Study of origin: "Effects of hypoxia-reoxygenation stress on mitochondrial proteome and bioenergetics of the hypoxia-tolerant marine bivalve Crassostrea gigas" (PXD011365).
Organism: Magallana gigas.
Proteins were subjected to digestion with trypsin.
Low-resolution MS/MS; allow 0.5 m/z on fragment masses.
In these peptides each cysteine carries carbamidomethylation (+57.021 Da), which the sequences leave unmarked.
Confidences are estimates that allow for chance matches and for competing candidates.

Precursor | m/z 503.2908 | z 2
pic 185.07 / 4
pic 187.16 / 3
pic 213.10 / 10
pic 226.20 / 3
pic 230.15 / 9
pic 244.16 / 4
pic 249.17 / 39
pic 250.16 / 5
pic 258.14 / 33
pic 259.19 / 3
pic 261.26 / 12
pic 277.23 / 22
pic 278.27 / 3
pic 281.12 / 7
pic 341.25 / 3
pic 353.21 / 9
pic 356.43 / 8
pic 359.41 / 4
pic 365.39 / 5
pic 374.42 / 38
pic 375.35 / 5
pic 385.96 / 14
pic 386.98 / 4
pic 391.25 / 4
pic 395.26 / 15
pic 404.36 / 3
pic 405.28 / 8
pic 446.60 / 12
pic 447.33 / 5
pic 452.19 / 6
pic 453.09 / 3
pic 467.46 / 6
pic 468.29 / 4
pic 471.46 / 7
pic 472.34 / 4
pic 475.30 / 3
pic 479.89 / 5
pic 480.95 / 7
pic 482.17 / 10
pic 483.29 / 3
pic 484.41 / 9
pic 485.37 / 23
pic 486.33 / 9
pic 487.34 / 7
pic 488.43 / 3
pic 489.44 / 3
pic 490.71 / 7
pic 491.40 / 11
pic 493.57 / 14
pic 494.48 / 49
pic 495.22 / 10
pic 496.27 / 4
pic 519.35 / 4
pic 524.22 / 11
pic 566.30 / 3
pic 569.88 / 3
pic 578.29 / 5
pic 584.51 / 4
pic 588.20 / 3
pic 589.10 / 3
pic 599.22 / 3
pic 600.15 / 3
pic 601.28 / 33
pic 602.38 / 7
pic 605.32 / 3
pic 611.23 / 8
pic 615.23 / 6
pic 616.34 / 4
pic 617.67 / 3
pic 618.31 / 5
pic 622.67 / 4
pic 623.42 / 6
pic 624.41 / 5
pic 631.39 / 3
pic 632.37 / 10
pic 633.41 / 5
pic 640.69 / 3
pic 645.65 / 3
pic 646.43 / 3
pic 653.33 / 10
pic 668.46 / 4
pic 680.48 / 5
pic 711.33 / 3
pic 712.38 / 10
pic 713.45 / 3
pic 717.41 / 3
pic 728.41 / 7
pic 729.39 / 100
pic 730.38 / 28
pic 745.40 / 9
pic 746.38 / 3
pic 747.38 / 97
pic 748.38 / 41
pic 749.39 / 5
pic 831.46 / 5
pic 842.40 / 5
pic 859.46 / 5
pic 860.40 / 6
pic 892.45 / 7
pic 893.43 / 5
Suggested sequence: LYQNLLNK
Confidence in the match: 0.99
Chemical formula: C46H76N12O13
Monoisotopic mass: 1004.5655 Da
Precursor error: +1.6 ppm
Matched intensity: 40%
Measured neutral mass: 1004.567 Da
Residues whose order the peaks leave open: none
Fragment assignments: 261.26: y2 | 374.42: y3 | 601.28: y5 | 729.39: y6 | 892.45: y7 | 277.23: b2 | 405.28: b3 | 519.35: b4 | 632.37: b5 | 745.40: b6 | 859.46: b7 | 712.38: y6-NH3 | 728.41: b6-NH3 | 249.17: a2 | 494.48: prec-H2O++ | 375.35: y3 isotope | 602.38: y5 isotope | 633.41: b5 isotope | 713.45: y6-NH3 isotope | 730.38: y6 isotope | 746.38: b6 isotope | 893.43: y7 isotope